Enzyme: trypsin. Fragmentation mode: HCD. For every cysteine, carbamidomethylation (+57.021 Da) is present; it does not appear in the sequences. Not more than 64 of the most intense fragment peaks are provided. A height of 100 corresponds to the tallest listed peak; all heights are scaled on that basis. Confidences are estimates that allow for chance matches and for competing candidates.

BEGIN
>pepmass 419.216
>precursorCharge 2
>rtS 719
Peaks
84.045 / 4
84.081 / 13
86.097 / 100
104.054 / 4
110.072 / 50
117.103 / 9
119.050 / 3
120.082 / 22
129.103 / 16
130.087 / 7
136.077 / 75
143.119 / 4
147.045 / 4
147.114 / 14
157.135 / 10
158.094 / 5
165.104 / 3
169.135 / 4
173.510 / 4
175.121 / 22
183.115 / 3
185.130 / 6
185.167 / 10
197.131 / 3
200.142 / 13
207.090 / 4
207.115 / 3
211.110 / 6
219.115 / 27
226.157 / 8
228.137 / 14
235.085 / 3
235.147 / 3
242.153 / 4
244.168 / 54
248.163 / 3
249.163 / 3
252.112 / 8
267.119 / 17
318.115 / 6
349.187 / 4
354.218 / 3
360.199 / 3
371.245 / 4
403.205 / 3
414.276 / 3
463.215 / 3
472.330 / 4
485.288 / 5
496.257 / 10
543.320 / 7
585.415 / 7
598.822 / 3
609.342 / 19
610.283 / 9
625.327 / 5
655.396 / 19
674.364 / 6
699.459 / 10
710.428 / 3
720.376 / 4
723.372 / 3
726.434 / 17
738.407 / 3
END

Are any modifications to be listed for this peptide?
No, none.

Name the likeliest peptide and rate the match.
YMEGIPK, very high

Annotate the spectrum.
- imm(L/I), 86.097
- imm(Y), 136.077
- y2, 244.168
- a2, 267.119
- y1-H2O, 129.103
- y1, 147.114
- imm(K-NH3), 84.081
- y2-H2O, 226.157
- y1-NH3, 130.087
- y5, 543.320
- internal MEG, 318.115
- y6, 674.364
- imm(E-H2O), 84.045
- imm(M), 104.054
- y4, 414.276

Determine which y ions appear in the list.
y1, y2, y4, y5 and y6.